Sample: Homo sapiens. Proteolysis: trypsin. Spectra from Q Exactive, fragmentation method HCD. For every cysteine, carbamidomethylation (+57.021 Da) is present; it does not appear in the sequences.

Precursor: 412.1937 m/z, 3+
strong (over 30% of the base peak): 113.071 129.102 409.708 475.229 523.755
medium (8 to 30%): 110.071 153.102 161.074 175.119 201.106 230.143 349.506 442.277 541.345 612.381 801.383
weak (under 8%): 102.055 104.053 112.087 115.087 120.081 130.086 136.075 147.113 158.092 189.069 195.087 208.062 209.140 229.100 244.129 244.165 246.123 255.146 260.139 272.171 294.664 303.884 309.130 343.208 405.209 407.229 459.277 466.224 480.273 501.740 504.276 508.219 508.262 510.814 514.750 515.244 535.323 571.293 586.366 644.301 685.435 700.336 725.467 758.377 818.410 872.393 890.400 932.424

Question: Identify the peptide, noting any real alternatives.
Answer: GMPMTEEQRR, 0.99

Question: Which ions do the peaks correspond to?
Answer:
ion	m/z
y1	175.119
y3	459.277
y3++	230.143
y4++	294.664
y6	818.410
y6++	409.708
y7++	475.229
y8++	523.755
y8+++	349.506
b2	189.069
y1-NH3	158.092
y4-NH3	571.293
y5-NH3	700.336
y6-NH3	801.383
y7-NH3	932.424
y7-H2O++	466.224
y8-H2O++	514.750
y8-NH3++	515.244
a2	161.074
int(MP-CO)	201.106
int(MP)	229.100
Imm-E	102.055
Imm-M	104.053
Imm-R-NH3	112.087
Apparently also in the isolation window: AKNGHLAVVAPR, 3+, precursor 411.58. Ions: y2 272.171, y3 343.208, y4 442.277, b5 508.262, y5 541.345, y6 612.381, y7 725.467